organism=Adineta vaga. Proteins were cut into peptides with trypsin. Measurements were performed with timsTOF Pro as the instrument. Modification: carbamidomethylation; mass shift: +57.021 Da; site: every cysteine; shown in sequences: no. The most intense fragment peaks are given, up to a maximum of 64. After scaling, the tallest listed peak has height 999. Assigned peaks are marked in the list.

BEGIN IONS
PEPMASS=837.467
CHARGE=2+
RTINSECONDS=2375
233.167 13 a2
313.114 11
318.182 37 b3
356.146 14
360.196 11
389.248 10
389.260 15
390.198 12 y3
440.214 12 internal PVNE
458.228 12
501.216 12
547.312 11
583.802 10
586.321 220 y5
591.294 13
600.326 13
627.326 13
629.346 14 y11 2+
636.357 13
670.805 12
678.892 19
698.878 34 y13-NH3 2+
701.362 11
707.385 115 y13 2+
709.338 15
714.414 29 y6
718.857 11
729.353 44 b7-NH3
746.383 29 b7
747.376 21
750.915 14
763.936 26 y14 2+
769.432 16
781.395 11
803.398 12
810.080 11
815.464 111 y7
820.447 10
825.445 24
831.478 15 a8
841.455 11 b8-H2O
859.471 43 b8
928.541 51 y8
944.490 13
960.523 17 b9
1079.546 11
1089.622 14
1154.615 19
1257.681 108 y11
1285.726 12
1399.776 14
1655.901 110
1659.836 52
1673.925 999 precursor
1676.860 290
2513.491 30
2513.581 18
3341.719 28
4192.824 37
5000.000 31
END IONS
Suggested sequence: FLGVSNQITKPVNEK
ID confidence: 99%
Mods: none; Theoretical neutral mass: 1672.9148 Da; Bonds covered: 9 of 14; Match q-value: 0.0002; Order not shown by the fragments: S5-Q7, P11-V12, N13-K15